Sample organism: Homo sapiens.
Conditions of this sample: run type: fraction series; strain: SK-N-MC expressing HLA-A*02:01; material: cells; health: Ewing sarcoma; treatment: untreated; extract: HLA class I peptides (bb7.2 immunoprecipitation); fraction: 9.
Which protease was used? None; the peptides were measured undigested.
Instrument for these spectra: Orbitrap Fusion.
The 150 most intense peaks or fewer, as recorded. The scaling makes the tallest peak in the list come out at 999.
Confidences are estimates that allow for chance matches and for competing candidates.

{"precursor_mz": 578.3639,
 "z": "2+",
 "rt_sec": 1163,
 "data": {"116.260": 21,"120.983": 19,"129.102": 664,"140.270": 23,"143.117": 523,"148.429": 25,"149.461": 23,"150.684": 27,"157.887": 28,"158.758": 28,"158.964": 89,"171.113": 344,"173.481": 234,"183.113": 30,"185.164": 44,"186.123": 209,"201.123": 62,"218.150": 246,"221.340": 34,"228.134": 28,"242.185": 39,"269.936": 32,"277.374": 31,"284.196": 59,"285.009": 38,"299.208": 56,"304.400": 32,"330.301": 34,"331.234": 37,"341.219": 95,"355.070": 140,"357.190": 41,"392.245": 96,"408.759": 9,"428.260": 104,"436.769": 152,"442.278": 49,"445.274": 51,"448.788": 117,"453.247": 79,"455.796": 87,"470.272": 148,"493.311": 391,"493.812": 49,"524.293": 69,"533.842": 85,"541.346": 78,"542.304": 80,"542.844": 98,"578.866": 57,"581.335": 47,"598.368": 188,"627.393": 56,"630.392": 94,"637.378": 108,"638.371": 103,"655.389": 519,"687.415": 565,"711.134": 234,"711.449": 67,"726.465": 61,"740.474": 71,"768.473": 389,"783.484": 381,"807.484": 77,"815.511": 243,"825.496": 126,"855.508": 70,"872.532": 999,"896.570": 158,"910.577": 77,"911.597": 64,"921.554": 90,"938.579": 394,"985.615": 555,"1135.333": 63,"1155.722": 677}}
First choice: AVIGKGGKNIKA
Reliability: secure, 99%
Modifications: none; Theoretical neutral mass: 1154.7135 Da; Precursor error: -0.3 ppm; Explained intensity: 58%; Backbone bonds with an ion: 10 of 11; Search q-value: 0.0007; Protein's organism: Homo sapiens; Neutral mass: 1154.713 Da; Order taken from the database: G7-K8
Interpreted peaks:
143.117  a2
171.113  b2
186.123  GK internal
201.123  y2-NH3
218.150  y2
228.134  NI internal
242.185  IK internal
284.196  b3
299.208  IGK internal
331.234  y3
341.219  b4
357.190  GGKN internal
428.260  y9-NH3^2
436.769  y9^2
445.274  y4
493.311  y10^2
493.812  y10^2 iso1
533.842  b11^2
542.844  y11^2
630.392  y6
687.415  y7
711.449  b8
807.484  b9-H2O
815.511  y8
825.496  b9
855.508  y9-NH3
872.532  y9
910.577  a10
921.554  b10-NH3
938.579  b10
985.615  y10
1155.722  precursor